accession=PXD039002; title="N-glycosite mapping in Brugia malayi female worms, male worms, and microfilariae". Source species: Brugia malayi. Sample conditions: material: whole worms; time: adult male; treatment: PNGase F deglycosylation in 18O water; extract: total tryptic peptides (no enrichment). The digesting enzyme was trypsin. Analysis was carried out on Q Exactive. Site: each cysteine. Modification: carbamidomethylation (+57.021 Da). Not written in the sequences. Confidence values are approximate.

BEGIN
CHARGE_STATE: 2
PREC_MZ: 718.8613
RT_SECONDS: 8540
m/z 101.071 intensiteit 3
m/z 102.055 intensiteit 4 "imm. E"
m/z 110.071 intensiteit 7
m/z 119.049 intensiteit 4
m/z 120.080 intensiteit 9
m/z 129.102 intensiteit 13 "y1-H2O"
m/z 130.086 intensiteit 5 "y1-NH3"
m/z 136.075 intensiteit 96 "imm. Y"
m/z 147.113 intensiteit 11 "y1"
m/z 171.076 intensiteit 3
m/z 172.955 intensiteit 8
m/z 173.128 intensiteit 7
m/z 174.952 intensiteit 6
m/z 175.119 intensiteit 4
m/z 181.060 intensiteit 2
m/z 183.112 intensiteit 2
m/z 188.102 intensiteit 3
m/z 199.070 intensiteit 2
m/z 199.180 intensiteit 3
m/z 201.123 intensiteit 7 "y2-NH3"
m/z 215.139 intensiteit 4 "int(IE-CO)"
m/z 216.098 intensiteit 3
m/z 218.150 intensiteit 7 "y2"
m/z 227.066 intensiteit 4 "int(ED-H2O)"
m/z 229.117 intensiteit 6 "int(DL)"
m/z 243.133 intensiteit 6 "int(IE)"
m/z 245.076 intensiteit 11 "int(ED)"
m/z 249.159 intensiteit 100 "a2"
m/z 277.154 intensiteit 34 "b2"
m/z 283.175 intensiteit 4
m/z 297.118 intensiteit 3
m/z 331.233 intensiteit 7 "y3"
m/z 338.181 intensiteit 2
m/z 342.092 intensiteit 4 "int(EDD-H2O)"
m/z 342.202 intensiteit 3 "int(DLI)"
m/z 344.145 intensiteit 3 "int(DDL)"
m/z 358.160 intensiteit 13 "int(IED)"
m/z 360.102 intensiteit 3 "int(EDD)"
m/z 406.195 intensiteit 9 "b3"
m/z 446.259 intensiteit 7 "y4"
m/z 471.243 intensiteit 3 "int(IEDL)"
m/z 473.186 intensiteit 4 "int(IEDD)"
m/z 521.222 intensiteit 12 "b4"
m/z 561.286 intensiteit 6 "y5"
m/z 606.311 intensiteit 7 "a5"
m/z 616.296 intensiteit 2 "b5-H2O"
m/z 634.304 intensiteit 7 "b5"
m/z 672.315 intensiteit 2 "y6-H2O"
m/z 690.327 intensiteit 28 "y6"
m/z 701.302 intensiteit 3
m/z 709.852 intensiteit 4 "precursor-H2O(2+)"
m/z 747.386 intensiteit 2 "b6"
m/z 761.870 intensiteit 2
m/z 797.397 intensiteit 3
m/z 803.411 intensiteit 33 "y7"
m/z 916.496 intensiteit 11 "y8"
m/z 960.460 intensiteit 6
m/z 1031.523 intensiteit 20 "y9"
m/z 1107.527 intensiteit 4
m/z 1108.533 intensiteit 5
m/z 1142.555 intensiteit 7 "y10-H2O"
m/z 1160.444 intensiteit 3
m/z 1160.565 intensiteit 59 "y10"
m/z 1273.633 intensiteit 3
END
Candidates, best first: {"YIEDLIEDDLAK": "firm, 99%"}
Modifications: none | Theoretical neutral mass: 1435.7082 Da | Precursor error: -0.1 ppm | Share of listed intensity explained: 84% | Backbone bonds with an ion: 10 of 11 | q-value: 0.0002 | Source protein: Bm7165 (Bm7165, A0A0I9R3E3) | Precursor neutral mass: 1435.708 Da